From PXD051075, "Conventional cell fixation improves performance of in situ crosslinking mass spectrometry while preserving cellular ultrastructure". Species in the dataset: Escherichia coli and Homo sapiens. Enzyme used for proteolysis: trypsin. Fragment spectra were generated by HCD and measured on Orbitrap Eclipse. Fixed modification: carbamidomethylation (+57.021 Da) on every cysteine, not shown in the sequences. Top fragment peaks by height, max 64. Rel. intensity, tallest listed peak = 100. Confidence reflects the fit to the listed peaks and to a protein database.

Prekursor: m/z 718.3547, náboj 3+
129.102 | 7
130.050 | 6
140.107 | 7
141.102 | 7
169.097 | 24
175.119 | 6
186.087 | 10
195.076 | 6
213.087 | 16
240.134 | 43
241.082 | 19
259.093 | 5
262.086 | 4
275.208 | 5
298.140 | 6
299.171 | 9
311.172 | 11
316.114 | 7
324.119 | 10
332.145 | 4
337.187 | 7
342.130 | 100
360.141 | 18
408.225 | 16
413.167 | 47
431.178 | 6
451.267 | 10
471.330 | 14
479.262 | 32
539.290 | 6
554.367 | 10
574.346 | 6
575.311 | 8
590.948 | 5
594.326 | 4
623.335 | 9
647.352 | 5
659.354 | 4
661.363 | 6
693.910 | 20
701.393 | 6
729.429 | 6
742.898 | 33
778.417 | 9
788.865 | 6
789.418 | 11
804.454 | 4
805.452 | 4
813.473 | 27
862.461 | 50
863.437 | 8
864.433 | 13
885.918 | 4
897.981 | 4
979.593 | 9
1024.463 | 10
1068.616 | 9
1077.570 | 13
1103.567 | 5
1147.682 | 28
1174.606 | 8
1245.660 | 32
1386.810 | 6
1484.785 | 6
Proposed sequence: VAPAEPQEAPDSTAAGGSASK[+56.0262]R - outside chance
Measured neutral mass: 2152.042 Da
Matched peaks:
129.102 | 7 [unknown]
130.050 | 6 [unknown]
140.107 | 7 [unknown]
141.102 | 7 [unknown]
169.097 | 24 [unknown]
175.119 | 6 [y1]
186.087 | 10 [unknown]
195.076 | 6 [unknown]
213.087 | 16 [unknown]
240.134 | 43 [unknown]
241.082 | 19 [unknown]
259.093 | 5 [unknown]
262.086 | 4 [unknown]
275.208 | 5 [unknown]
298.140 | 6 [unknown]
299.171 | 9 [unknown]
311.172 | 11 [unknown]
316.114 | 7 [unknown]
324.119 | 10 [unknown]
332.145 | 4 [unknown]
337.187 | 7 [unknown]
342.130 | 100 [unknown]
360.141 | 18 [unknown]
408.225 | 16 [unknown]
413.167 | 47 [unknown]
431.178 | 6 [unknown]
451.267 | 10 [unknown]
471.330 | 14 [unknown]
479.262 | 32 [unknown]
539.290 | 6 [unknown]
554.367 | 10 [unknown]
574.346 | 6 [unknown]
575.311 | 8 [unknown]
590.948 | 5 [unknown]
594.326 | 4 [unknown]
623.335 | 9 [unknown]
647.352 | 5 [unknown]
659.354 | 4 [unknown]
661.363 | 6 [y6]
693.910 | 20 [unknown]
701.393 | 6 [unknown]
729.429 | 6 [unknown]
742.898 | 33 [unknown]
778.417 | 9 [unknown]
788.865 | 6 [unknown]
789.418 | 11 [y8]
804.454 | 4 [unknown]
805.452 | 4 [unknown]
813.473 | 27 [unknown]
862.461 | 50 [unknown]
863.437 | 8 [unknown]
864.433 | 13 [unknown]
885.918 | 4 [unknown]
897.981 | 4 [unknown]
979.593 | 9 [unknown]
1024.463 | 10 [unknown]
1068.616 | 9 [unknown]
1077.570 | 13 [unknown]
1103.567 | 5 [unknown]
1147.682 | 28 [unknown]
1174.606 | 8 [unknown]
1245.660 | 32 [unknown]
1386.810 | 6 [unknown]
1484.785 | 6 [unknown]